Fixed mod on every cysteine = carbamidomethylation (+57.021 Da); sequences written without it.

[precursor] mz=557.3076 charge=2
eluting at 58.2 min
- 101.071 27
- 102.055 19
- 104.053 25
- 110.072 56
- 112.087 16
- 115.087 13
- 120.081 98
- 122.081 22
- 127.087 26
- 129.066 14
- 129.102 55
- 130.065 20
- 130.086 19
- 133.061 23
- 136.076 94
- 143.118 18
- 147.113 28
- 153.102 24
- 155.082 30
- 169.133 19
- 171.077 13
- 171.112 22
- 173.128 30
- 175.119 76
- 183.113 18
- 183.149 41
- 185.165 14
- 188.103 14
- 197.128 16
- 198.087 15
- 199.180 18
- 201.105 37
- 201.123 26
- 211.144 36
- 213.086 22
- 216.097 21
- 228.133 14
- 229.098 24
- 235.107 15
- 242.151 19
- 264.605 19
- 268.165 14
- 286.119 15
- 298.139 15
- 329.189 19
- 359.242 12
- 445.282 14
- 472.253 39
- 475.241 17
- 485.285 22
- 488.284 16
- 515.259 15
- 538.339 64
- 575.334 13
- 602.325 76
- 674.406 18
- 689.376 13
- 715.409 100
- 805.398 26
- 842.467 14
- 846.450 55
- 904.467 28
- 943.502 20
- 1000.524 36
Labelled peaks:
* 102.06 = imm E
* 104.05 = imm M
* 112.09 = imm R-NH3
* 143.12 = a2
* 153.10 = b2-H2O
* 171.11 = b2
* 175.12 = y1
* 268.17 = b3
* 286.12 = internal GPM
* 359.24 = y3
* 472.25 = y8^2
* 488.28 = y4
* 602.33 = y5
* 715.41 = y6
* 846.45 = y7
* 943.50 = y8
* 1000.52 = y9
Putative peptide: IGPMLNELAR
Estimated confidence: high
Calculated monoisotopic mass: 1112.6012 Da; Cleavages seen: 8 of 9; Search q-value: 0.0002; Precursor neutral mass: 1112.601 Da; Stretches of unproven order: L8-A9

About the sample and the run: The material is from Arabidopsis thaliana. Proteolytic enzyme: trypsin. For these measurements the instrument was Q Exactive HF-X and fragmentation was done by HCD.